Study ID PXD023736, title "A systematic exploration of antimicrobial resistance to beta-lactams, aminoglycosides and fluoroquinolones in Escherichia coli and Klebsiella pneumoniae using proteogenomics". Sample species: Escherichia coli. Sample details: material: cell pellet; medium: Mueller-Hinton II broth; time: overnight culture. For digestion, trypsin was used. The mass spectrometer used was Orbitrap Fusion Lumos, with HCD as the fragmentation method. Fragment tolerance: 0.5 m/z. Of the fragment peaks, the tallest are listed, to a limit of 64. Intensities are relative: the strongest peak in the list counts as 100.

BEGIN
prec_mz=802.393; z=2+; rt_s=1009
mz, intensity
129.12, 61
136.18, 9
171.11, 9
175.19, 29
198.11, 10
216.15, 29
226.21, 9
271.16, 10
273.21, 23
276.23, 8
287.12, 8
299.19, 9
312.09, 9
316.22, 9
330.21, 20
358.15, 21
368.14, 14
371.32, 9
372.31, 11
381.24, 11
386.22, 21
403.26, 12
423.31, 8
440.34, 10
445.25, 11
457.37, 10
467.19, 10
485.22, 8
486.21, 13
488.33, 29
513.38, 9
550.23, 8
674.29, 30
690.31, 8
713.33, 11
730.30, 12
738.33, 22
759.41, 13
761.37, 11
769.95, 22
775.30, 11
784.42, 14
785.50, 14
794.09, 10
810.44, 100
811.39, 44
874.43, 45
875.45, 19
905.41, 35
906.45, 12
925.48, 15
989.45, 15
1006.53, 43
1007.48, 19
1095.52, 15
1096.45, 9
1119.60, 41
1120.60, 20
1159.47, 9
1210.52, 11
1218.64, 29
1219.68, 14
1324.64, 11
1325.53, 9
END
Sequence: SKNN[+0.9840]GIDPQVM[+15.9949]VER
Chance of being right: 0.98
Also possible: nothing close
Formula: C65H110N20O25S; Matched intensity: 36%; Backbone bonds with an ion: 8 of 13; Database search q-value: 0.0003
Fragment annotation: {"y1": 175.19, "b2-18": 198.11, "b2": 216.15, "y2-17": 287.12, "b3-18": 312.09, "b3": 330.21, "y3-17": 386.22, "y3": 403.26, "b4": 445.25, "b5-17": 485.22, "y4": 550.23, "b7-17": 713.33, "b7": 730.30, "b8-17": 810.44, "b8-17 isotope": 811.39, "y7": 874.43, "y7 isotope": 875.45, "y8": 989.45, "y10": 1159.47}